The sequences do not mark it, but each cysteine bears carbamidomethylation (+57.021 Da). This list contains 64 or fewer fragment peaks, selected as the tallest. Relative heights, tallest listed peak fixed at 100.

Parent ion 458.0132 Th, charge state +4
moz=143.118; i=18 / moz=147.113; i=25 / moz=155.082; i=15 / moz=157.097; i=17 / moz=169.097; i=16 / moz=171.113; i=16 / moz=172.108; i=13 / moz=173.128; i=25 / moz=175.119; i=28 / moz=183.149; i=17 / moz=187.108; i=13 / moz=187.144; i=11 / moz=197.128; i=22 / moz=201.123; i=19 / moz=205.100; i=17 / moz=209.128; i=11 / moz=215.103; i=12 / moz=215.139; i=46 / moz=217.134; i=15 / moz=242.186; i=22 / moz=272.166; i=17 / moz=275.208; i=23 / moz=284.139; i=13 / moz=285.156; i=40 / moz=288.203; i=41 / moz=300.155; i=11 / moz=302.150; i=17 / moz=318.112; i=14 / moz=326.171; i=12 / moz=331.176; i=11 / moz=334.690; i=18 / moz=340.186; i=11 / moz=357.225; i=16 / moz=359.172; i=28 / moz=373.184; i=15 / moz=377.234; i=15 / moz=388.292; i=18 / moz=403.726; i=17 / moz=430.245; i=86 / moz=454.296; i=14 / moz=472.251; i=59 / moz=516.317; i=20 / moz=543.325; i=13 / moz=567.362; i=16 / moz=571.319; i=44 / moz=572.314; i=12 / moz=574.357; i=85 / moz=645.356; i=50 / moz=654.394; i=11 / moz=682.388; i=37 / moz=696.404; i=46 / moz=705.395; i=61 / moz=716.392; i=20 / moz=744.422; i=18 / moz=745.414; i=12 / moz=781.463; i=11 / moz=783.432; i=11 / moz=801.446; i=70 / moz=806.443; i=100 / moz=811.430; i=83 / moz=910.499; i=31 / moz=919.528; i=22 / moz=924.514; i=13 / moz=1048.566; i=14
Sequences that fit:
1. VDTRVPIEITMGELKK	99%
Modifications: none; Formula: C80H141N21O25S; Theoretical neutral mass: 1828.0128 Da; Error: +5.9 ppm; Intensity explained: 38%; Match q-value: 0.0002; Measured neutral mass: 1828.024 Da
Assignments:
y1	147.11
a2	187.11
b2	215.10
y2	275.21
internal-GEL	300.16
internal-MGE	318.11
b6(2+)	334.69
internal-PIE	340.19
internal-TRV	357.23
internal-DTR	373.18
y3	388.29
y7(2+)	403.73
b4	472.25
a5	543.33
b5	571.32
y5	574.36
y6	705.40
b7	781.46
y7	806.44
b8	910.50
y8	919.53
y9	1048.57

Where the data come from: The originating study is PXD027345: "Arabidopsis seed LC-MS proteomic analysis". Organism: Arabidopsis thaliana. Sample details: strain: Columbia-0; material: germinating seeds; genotype: wild type; extract: total protein, chloroform/methanol precipitation, tryptic digest. The proteins were cleaved with trypsin. The spectra come from Q Exactive HF, and fragmentation was by HCD.